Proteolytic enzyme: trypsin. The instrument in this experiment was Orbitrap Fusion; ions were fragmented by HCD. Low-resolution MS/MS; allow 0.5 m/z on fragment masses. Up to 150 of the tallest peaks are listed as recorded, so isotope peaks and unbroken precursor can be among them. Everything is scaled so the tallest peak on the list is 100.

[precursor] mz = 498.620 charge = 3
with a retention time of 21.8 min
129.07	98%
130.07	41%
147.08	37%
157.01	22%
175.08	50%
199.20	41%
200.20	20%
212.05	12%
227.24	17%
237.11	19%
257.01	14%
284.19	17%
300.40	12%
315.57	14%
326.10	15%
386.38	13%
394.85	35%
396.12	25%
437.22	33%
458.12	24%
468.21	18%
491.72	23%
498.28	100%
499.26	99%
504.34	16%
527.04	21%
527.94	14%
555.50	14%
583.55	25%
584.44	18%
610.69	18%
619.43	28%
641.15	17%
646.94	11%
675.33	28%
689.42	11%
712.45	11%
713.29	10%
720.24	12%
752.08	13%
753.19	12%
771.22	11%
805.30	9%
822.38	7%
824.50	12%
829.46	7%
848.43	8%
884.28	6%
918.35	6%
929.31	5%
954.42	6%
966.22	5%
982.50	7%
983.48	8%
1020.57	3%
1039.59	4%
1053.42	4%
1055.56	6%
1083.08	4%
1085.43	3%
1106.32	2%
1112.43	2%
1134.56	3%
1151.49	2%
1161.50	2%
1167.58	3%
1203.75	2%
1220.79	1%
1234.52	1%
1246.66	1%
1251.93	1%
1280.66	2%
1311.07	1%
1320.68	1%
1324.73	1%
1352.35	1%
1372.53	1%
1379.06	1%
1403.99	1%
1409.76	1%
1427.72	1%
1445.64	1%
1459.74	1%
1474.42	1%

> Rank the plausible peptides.
GAQAIASALKEGLHK (confidence 0.99)

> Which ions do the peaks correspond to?
129.07 b2 or y1-H2O, 147.08 y1, 199.20 y3++, 257.01 b3, 284.19 y2, 300.40 b7++, 437.22 y4-NH3, 491.72 y9++, 583.55 y5 or y11++, 619.43 y12++, 824.50 y7, 982.50 y9, 1053.42 y10

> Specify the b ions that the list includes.
b3 and b7.

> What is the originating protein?
Ran GTPase-activating protein 1 (rangap1, O13066), residues 280 to 294; the same sequence is also encoded elsewhere (other genes: 3).

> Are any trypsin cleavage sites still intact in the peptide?
1, C-terminal to K10.